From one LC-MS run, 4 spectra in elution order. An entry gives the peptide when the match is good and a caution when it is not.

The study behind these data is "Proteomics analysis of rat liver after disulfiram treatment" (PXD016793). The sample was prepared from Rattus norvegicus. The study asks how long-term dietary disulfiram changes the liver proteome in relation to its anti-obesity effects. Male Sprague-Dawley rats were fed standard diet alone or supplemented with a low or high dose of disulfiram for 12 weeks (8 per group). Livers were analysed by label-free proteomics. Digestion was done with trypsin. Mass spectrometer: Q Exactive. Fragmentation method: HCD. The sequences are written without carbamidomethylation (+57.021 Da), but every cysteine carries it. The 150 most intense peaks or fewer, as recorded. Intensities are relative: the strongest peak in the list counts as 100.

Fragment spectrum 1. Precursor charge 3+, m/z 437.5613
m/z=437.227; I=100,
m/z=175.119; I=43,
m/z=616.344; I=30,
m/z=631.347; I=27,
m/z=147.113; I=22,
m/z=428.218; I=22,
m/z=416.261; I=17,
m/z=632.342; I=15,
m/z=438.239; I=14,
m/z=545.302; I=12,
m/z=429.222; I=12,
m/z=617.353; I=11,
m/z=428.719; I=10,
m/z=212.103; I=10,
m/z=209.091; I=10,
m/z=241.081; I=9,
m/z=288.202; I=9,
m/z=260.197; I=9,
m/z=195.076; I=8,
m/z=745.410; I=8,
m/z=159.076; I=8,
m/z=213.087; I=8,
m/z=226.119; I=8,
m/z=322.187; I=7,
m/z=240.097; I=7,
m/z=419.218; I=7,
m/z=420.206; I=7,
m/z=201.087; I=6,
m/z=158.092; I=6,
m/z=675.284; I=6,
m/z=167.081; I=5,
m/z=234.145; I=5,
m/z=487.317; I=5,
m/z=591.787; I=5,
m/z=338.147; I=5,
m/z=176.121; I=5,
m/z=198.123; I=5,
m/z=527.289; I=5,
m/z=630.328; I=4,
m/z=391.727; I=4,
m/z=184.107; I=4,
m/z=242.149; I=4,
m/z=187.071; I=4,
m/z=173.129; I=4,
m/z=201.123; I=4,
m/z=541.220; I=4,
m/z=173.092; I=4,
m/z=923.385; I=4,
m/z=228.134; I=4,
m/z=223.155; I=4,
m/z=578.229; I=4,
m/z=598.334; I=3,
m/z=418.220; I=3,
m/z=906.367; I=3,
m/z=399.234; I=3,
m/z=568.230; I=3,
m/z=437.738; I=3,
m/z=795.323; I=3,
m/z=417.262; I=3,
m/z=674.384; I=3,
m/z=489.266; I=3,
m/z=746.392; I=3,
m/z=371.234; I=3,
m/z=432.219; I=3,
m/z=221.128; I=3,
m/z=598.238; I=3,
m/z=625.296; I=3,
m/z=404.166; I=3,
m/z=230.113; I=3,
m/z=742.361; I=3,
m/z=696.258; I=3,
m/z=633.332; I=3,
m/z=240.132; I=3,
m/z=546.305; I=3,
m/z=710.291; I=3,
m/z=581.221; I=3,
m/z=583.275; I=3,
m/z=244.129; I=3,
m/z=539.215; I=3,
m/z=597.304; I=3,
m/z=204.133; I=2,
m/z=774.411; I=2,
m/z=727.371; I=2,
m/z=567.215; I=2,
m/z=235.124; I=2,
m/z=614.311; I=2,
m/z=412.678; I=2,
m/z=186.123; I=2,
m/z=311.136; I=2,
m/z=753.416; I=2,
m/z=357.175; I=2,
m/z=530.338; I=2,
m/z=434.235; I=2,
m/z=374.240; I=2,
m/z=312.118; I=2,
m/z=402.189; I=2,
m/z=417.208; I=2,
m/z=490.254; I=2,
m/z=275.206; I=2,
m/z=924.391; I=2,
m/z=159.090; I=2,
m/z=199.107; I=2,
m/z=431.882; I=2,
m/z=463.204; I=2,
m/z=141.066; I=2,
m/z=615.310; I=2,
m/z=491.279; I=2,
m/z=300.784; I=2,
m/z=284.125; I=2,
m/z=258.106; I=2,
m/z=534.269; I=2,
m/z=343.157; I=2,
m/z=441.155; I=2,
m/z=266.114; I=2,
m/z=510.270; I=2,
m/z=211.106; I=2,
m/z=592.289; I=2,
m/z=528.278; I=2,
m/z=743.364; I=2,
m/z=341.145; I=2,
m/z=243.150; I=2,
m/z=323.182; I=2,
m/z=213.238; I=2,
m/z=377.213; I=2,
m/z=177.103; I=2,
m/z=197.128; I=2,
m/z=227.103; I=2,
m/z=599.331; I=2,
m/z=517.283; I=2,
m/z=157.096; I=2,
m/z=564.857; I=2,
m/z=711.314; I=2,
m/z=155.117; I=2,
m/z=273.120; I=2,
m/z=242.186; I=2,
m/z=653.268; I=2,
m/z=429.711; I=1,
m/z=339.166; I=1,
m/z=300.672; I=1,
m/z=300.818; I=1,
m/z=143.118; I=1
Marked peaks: 147.11 (y1); 226.12 (b2-H2O); 227.10 (b2-NH3); 242.19 (y2-H2O); 244.13 (b2); 260.20 (y2); 371.23 (y3-NH3); 377.21 (y6++); 404.17 (b7-NH3++); 412.68 (b7++); 431.88 (precursor-NH3+++); 432.22 (precursor-NH3+++ isotope); 434.24 (y7++); 487.32 (y4); 490.25 (y8-NH3++); 534.27 (y9++); 541.22 (b5-NH3); 583.28 (y10-NH3++); 591.79 (y10++); 592.29 (y10++ isotope); 753.42 (y6)
First choice: KDAENHEVQLK (very likely)
Precursor mass error: -0.4 ppm; Bond coverage: 7 of 10; Source protein: Nuclear migration protein nudC (Nudc, Q63525); Taxon: Rattus norvegicus

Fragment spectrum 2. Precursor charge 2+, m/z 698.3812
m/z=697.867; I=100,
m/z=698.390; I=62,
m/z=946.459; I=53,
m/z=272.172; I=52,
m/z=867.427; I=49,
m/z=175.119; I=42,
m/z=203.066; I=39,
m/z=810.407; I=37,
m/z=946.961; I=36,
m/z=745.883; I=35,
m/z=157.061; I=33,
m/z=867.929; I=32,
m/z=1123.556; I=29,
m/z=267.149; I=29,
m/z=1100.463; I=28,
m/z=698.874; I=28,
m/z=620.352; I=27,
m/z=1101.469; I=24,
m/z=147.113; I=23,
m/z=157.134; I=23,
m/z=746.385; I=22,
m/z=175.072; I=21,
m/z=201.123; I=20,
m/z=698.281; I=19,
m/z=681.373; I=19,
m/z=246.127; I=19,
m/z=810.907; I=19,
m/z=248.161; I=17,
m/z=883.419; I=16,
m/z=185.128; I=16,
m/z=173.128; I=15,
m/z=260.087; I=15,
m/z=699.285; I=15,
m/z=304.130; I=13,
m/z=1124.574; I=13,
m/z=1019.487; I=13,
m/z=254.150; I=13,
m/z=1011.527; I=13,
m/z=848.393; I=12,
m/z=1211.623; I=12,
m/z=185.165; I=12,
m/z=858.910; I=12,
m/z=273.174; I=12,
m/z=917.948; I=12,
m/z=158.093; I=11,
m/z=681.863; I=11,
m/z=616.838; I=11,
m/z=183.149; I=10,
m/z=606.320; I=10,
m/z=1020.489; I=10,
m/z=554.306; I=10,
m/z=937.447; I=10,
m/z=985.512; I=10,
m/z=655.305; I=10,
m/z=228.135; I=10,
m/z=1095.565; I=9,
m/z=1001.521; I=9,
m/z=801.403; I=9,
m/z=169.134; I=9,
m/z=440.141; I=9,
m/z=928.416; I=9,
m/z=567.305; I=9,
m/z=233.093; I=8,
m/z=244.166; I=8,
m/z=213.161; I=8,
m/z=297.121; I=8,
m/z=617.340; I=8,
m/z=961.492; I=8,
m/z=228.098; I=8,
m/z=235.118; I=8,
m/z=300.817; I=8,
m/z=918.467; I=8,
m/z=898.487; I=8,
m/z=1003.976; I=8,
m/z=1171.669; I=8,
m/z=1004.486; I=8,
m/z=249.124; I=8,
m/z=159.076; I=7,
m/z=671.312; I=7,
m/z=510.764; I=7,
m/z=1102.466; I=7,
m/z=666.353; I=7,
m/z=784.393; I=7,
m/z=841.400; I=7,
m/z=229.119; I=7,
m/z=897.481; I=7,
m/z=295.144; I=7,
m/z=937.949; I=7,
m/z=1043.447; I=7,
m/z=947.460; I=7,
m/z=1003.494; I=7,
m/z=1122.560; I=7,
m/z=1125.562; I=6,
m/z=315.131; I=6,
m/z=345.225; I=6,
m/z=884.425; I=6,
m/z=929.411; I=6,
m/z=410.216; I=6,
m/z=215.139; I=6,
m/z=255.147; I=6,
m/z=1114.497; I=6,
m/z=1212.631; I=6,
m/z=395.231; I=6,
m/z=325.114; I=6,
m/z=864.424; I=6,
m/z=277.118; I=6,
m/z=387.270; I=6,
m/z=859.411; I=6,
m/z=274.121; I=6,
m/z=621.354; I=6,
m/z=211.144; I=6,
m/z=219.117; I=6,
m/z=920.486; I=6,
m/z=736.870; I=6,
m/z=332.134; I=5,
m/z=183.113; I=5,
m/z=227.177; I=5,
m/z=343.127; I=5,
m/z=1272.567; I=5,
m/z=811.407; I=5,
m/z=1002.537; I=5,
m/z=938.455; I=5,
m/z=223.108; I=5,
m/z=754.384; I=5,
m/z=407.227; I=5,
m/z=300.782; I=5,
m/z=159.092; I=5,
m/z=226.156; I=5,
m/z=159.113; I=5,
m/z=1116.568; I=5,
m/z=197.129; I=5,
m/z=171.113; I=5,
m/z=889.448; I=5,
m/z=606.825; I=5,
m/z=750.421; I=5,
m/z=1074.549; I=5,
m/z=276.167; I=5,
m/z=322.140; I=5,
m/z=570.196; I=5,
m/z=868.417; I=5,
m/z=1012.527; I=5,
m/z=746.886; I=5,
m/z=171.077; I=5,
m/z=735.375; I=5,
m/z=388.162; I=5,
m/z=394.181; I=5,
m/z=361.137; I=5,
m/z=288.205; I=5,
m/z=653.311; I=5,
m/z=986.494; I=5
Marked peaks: 147.11 (y1); 157.13 (a2); 185.13 (b2); 244.17 (a3); 248.16 (y2); 254.15 (b3-H2O); 395.23 (y3); 606.32 (y10++); 606.83 (y10++ isotope); 754.38 (y6); 883.42 (y7); 884.43 (y7 isotope); 1001.52 (b9); 1011.53 (y8); 1012.53 (y8 isotope); 1211.62 (y10); 1212.63 (y10 isotope)
First choice: ALSLKEDLMFTK (very likely)
Precursor mass error: -0.1 ppm; Bond coverage: 7 of 11

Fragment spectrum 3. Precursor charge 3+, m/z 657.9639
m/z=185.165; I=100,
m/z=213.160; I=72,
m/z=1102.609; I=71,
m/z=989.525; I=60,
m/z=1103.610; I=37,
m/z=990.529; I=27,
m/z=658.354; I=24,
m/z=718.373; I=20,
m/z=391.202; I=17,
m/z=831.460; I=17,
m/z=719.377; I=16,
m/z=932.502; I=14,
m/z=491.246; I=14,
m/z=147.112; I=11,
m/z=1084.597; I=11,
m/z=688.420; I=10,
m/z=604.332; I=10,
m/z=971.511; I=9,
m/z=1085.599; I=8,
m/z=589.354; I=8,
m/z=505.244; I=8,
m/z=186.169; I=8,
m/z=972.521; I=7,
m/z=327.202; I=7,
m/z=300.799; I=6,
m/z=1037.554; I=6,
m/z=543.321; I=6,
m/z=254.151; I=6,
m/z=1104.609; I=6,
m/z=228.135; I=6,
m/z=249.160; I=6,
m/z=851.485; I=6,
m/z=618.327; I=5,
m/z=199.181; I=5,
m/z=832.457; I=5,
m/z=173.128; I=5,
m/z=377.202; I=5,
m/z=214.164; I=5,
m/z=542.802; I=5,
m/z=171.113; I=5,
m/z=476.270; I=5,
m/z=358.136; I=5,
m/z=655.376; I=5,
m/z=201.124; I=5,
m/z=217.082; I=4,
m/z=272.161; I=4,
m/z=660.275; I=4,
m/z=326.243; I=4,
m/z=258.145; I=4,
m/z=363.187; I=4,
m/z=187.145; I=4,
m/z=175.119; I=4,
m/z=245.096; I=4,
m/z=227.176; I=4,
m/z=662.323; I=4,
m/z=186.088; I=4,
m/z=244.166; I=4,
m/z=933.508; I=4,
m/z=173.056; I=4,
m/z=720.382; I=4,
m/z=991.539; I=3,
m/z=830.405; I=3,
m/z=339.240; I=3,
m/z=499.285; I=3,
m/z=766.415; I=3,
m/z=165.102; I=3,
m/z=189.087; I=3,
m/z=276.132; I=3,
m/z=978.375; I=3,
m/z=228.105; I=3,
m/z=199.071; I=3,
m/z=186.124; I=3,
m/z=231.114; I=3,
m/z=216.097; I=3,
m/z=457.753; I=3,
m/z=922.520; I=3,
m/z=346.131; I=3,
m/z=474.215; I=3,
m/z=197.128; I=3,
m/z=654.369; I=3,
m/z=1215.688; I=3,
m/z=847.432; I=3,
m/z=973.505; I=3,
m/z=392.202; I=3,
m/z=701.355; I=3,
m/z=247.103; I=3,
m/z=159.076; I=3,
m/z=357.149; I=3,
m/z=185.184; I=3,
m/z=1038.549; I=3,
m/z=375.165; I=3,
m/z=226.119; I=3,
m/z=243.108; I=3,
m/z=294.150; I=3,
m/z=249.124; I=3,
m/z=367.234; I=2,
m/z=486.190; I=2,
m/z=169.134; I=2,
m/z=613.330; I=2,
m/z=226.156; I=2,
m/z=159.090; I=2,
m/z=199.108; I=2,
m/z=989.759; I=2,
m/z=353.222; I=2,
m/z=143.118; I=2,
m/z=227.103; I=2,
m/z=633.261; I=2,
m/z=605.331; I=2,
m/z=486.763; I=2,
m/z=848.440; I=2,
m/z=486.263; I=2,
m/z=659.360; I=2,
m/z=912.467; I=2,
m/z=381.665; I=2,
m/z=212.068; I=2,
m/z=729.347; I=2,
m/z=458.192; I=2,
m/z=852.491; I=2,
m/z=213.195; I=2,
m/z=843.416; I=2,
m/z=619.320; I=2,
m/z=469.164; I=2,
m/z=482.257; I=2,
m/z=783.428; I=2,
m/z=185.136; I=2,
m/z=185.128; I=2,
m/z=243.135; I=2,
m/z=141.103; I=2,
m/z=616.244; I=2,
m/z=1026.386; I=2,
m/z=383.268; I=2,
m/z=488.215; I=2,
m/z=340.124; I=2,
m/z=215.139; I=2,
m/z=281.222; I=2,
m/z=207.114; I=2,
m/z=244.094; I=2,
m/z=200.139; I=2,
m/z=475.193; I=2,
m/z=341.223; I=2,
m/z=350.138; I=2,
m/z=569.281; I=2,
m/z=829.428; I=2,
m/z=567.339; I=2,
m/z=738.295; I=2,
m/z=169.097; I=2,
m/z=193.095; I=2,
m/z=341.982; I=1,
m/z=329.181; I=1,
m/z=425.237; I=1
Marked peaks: 147.11 (y1); 173.06 (b2); 212.07 (b3-H2O); 294.15 (y2); 327.20 (y3-CH4SO); 340.12 (b4-H2O); 358.14 (b4); 391.20 (y3); 392.20 (y3 isotope); 469.16 (b5-NH3); 486.19 (b5); 488.22 (y4-NH3); 505.24 (y4); 616.24 (b6-NH3); 618.33 (y5); 633.26 (b6); 655.38 (y6-CH4SO); 701.36 (y6-H2O); 829.43 (y7-H2O); 830.41 (y7-NH3); 847.43 (y7); 848.44 (y7 isotope); 978.38 (b9)
First choice: DGGQQFSEEFQTLNPM[Oxidation]K (very likely)
Precursor mass error: +0.9 ppm; Bond coverage: 11 of 16; Source protein: Maleylacetoacetate isomerase (Gstz1, P57113); Taxon: Rattus norvegicus
Probable co-eluting peptide: VILGTLNLNTEK, 2+, precursor 657.88. Ions: 213.16 (b2); 326.24 (b3); 377.20 (y3); 383.27 (b4); 491.25 (y4); 604.33 (y5); 718.37 (y6); 831.46 (y7); 932.50 (y8); 989.53 (y9); 1102.61 (y10); 1215.69 (y11)

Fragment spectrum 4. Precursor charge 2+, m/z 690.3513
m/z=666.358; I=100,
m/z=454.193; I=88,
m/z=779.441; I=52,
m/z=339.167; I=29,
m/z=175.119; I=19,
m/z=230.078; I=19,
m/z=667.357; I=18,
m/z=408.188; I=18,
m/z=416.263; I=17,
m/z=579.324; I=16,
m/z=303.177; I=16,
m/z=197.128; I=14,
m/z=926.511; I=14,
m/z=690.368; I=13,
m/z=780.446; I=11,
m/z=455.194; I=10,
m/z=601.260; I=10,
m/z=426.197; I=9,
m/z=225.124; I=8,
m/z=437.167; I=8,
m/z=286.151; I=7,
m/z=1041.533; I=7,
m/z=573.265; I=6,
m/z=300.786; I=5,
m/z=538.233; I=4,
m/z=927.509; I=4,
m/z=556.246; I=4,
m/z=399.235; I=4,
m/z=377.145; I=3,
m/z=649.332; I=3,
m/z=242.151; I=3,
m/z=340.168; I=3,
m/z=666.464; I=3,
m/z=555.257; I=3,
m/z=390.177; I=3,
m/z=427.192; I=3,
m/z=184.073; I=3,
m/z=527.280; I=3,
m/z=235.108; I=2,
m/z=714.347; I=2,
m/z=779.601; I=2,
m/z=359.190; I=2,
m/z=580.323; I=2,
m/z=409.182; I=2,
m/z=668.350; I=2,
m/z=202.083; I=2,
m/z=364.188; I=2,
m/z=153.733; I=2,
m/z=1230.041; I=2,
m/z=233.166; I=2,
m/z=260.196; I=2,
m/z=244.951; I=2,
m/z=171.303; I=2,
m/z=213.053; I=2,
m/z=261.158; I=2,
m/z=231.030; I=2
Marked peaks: 175.12 (y1); 197.13 (a2); 225.12 (b2); 286.15 (y3-NH3); 303.18 (y3); 649.33 (b7-NH3); 666.36 (b7); 667.36 (b7 isotope); 714.35 (y7)
First choice: [Gln->pyro-Glu]-QLLEAGADPQAAGR (long shot)